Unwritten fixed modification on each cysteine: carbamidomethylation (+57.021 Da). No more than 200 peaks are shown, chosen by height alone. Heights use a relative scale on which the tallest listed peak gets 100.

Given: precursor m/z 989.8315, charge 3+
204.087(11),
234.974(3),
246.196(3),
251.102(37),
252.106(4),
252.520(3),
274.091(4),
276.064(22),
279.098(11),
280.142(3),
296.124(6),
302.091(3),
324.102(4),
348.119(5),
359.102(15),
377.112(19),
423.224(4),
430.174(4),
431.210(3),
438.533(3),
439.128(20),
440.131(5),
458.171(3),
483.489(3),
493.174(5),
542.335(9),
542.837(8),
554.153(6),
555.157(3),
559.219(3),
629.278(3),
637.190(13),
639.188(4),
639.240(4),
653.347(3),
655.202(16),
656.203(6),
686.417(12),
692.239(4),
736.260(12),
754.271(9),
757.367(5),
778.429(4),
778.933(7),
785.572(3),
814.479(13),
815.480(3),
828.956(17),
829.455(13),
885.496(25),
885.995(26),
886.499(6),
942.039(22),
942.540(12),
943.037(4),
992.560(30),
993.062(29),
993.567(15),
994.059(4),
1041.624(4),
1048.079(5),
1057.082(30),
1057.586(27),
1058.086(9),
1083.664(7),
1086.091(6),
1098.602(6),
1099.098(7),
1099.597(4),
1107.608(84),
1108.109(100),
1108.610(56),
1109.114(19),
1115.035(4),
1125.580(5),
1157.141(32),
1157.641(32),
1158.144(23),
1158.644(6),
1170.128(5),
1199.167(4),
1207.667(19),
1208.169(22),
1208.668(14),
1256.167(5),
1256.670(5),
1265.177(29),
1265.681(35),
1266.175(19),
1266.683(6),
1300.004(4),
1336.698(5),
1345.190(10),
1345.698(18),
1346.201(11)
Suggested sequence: DYCDTVTETILTNATADRIPIATSGIR
Match confidence: very high, 99%
Mods: only the fixed ones | Formula: C125H207N35O46S | Monoisotopic mass: 2966.4655 Da | Error: +2.4 ppm | Bonds covered: 13 of 26 | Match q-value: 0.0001 | Protein: GCN1 activator of EIF2AK4 (GCN1, A0A671VTA2)
Peak labels: y8 = 814.479 | y10 = 1083.664 | y10^2+ = 542.335 | y15^2+ = 778.429 | y16^2+ = 828.956 | y17^2+ = 885.496 | y18^2+ = 942.039 | y19^2+ = 992.560 | y20^2+ = 1057.082 | y21^2+ = 1107.608 | y22^2+ = 1157.141 | y23^2+ = 1207.667 | y24^2+ = 1265.177 | y25^2+ = 1345.190 | b2 = 279.098 | b3 = 439.128 | b4 = 554.153 | b5 = 655.202 | b6 = 754.271 | y20-H2O^2+ = 1048.079 | y21-H2O^2+ = 1098.602 | y24-H2O^2+ = 1256.167 | b5-H2O = 637.190 | b6-H2O = 736.260 | a2 = 251.102 | int CD = 276.064 | int YC = 324.102 | int CDT-H2O = 359.102 | int CDT = 377.112 | int TVTE = 431.210 | a2 isotope = 252.106 | b3 isotope = 440.131 | y10^2+ isotope = 542.837 | b4 isotope = 555.157 | b5 isotope = 656.203 | y15^2+ isotope = 778.933 | y8 isotope = 815.480 | y16^2+ isotope = 829.455 | y17^2+ isotope = 885.995 | y17^2+ 2nd isotope = 886.499 | y18^2+ isotope = 942.540 | y18^2+ 2nd isotope = 943.037 | y19^2+ isotope = 993.062 | y19^2+ 2nd isotope = 993.567 | y20^2+ isotope = 1057.586 | y20^2+ 2nd isotope = 1058.086 | y21-H2O^2+ isotope = 1099.098 | y21-H2O^2+ 2nd isotope = 1099.597 | y21^2+ isotope = 1108.109 | y21^2+ 2nd isotope = 1108.610 | y21^2+ 3rd isotope = 1109.114 | y22^2+ isotope = 1157.641 | y22^2+ 2nd isotope = 1158.144 | y22^2+ 3rd isotope = 1158.644 | y23^2+ isotope = 1208.169 | y23^2+ 2nd isotope = 1208.668 | y24-H2O^2+ isotope = 1256.670 | y24^2+ isotope = 1265.681 | y24^2+ 2nd isotope = 1266.175 | y24^2+ 3rd isotope = 1266.683 | y25^2+ isotope = 1345.698 | y25^2+ 2nd isotope = 1346.201

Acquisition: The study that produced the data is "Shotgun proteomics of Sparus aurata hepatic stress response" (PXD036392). Material from Sparus aurata was analysed. The sample: material: liver; trial: net handling; time: 45 days. Protein digestion was performed with trypsin. The spectra were recorded on Q Exactive.